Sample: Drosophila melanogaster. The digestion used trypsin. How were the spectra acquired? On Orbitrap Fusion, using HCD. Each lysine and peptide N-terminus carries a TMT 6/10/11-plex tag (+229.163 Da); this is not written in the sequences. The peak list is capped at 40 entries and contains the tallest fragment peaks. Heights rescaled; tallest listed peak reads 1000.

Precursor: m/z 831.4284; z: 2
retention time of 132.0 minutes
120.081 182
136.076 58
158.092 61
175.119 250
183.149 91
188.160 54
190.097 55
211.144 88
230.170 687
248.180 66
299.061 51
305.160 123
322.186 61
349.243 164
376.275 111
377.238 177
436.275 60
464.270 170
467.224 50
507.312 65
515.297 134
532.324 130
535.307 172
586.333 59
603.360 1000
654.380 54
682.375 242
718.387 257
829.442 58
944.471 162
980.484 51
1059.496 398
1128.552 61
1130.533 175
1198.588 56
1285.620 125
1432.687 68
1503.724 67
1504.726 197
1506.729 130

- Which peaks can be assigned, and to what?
  175.12 -> y1 +R, 322.19 -> y2 +F, 532.32 -> y4 +PI, 603.36 -> y5 +A, 718.39 -> y6 +D, 980.48 -> y8 +FD, 1198.59 -> y10 +AF, 1285.62 -> y11 +S, 377.24 -> b1 +F, 464.27 -> b2 +S, 535.31 -> b3 +A, 682.38 -> b4 +F, 829.44 -> b5 +F, 944.47 -> b6 +D, 1059.50 -> b7 +D, 1130.53 -> b8 +A, 158.09 -> y1-NH3, 305.16 -> y2-NH3, 515.30 -> y4-NH3, 586.33 -> y5-NH3, 349.24 -> a1, 436.28 -> a2, 507.31 -> a3, 654.38 -> a4, 183.15 -> int(PI-CO), 211.14 -> int(PI), 120.08 -> imm(F), 230.17 -> cleaved tag

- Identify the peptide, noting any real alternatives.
  FSAFFDDAPIFR, probability 0.99

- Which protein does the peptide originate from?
  RNA helicase (l(2)37Cb, Q9VIZ3), residues 413 to 424.

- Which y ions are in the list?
  y1, y2, y4, y5, y6, y8, y10 and y11.